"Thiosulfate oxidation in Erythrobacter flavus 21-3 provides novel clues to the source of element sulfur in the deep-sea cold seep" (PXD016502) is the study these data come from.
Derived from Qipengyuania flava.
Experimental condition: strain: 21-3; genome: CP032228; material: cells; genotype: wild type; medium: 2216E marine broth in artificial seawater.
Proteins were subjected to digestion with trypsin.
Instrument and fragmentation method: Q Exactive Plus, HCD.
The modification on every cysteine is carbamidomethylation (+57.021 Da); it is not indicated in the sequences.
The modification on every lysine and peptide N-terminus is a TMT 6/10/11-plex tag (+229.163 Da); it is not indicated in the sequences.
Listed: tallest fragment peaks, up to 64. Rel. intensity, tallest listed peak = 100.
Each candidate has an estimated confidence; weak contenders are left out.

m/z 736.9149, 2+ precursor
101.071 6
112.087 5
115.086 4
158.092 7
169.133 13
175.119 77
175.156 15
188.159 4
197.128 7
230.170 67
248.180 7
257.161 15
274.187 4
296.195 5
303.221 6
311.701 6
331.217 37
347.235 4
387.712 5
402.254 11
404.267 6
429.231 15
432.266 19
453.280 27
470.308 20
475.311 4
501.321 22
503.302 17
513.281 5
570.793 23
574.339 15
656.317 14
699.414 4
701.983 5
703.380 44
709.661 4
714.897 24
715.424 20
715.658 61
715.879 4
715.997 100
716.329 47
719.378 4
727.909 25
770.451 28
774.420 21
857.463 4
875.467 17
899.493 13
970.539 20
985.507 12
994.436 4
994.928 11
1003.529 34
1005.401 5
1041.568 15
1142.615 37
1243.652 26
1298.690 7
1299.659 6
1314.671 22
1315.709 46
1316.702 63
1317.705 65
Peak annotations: y1 +R (175.119), y2 +V (274.187), y4 +PV (470.308), y6 +TQ (699.414), y7 +A (770.451), y8 +E (899.493), y9 +A (970.539), y10 +A (1041.568), y11 +T (1142.615), b1 +T (331.217), b2 +T (432.266), b3 +A (503.302), b4 +A (574.339), b5 +E (703.380), b6 +A (774.420), b7 +T (875.467), b8 +Q (1003.529), y1-NH3 (158.092), y2-NH3 (257.161), y4-NH3 (453.280), b7-H2O (857.463), b8-H2O (985.507), a1 (303.221), a2 (404.267), a3 (475.311), p-H2O²⁺ (727.909), PV-CO internal (169.133), PV internal (197.128), PVV internal (296.195), immonium Q (101.071), immonium R-NH3 (112.087), tag ion (230.170)
Putative peptide: TTAAEATQPVVR
Posterior probability: 99%
Next best: none
Mods: only the fixed ones
Elemental formula: C60[13C]4H110N17[15N]O21
Calculated monoisotopic mass: 1471.8197 Da
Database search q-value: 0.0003
Neutral mass: 1471.815 Da